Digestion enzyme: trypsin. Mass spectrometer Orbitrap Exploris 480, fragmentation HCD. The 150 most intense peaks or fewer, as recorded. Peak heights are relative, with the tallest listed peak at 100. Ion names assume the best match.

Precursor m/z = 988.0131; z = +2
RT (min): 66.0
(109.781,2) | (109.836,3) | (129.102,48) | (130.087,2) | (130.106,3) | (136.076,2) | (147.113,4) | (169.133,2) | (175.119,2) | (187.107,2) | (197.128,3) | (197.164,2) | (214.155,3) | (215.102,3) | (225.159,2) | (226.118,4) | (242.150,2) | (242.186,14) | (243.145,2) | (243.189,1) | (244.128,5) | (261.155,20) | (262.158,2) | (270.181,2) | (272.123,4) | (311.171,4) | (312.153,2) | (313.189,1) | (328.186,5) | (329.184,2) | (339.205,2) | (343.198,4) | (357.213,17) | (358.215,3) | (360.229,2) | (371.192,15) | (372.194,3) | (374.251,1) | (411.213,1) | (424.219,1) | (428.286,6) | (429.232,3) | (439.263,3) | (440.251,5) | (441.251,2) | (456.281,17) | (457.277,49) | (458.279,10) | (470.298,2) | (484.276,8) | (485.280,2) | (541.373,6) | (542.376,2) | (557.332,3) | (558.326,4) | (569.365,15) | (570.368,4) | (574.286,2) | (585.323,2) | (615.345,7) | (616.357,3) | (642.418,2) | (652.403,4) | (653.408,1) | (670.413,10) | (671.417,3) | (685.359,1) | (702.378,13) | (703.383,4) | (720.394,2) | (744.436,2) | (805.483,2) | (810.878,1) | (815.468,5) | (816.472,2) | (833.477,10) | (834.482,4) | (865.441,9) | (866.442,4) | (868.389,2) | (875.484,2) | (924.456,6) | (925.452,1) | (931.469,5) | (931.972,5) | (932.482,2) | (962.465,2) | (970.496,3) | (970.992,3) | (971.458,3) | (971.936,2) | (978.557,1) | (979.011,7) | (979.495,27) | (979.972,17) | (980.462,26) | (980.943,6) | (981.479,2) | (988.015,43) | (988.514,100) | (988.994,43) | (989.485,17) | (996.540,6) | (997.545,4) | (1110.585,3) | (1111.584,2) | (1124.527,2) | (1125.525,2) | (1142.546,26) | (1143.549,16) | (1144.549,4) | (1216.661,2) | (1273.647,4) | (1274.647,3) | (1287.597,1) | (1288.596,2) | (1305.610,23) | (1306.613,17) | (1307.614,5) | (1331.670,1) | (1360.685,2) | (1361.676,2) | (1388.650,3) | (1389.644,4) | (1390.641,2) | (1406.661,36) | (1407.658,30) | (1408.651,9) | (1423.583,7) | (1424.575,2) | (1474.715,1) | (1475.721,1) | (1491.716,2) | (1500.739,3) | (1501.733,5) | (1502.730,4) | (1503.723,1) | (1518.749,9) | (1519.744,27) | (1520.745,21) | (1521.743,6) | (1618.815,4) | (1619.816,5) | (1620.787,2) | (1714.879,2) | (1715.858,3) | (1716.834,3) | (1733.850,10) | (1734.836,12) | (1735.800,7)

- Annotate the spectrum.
  y1-H2O (129.102), y1-NH3 (130.087), y1-H2O isotope (130.106), imm. Y (136.076), y1 (147.113), int(PV-CO) (169.133), int(DV-CO) (187.107), int(PV) (197.128), int(DV) (215.102), b2-NH3 (225.159), b2 (242.186), y2-H2O (243.145), b2 isotope (243.189), y2-NH3 (244.128), y2 (261.155), y2 isotope (262.158), int(PVN) (311.171), int(DVL) (328.186), b3-H2O (339.205), y3-NH3 (343.198), b3 (357.213), b3 isotope (358.215), y8-H2O^2 (424.219), a4 (428.286), int(DVLT) (429.232), y4-NH3 (440.251), y4-NH3 isotope (441.251), b4 (456.281), y4 (457.277), y4 isotope (458.279), a5 (541.373), a5 isotope (542.376), y5 (558.326), b5 (569.365), b5 isotope (570.368), y6 (615.345), a6 (642.418), b6-H2O (652.403), b6-H2O isotope (653.408), b6 (670.413), b6 isotope (671.417), y7 (702.378), y7 isotope (703.383), a7 (805.483), b7-H2O (815.468), b7-H2O isotope (816.472), b7 (833.477), b7 isotope (834.482), y8 (865.441), y8 isotope (866.442), y16^2 (931.469), y16^2 isotope (931.972), y16^2 2nd isotope (932.482), y9-NH3 (962.465), p-H2O^2 (979.011), p^2 (988.015), p^2 isotope (988.514), b8 (996.540), b8 isotope (997.545), b9 (1110.585), b9 isotope (1111.584), y10-H2O (1124.527), y10-NH3 (1125.525), y10 (1142.546), y10 isotope (1143.549), y10 2nd isotope (1144.549), b10 (1273.647), b10 isotope (1274.647), y11-H2O (1287.597), y11-NH3 (1288.596), y11 (1305.610), y11 isotope (1306.613), y11 2nd isotope (1307.614), b11 (1360.685), y12-H2O (1388.650), y12-NH3 (1389.644), y12-NH3 isotope (1390.641), y12 (1406.661), y12 isotope (1407.658), y12 2nd isotope (1408.651), b13-H2O (1500.739), b13-NH3 (1501.733), b13-NH3 isotope (1502.730), b13-NH3 2nd isotope (1503.723), b13 (1518.749), y13 (1519.744), y13 isotope (1520.745), y13 2nd isotope (1521.743), y14 (1618.815), y14 isotope (1619.816), b15 (1714.879), y15 (1733.850)

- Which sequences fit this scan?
  LKDVLTYYNYSGTPVNK, 0.99

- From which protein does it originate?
  Cell surface protein (BILFYP9_03248, A0A6N2WDJ3, Bacteroides intestinalis), residues 1000 to 1016 (not unique: other genes encoding it, 6).

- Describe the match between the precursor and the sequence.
  By calculation the m/z is 988.0122, which means an error of +0.9 ppm.

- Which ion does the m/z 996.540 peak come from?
  m/z 996.540 is assigned as b8, that is, the first 8 residues (LKDVLTYY), charge 1+.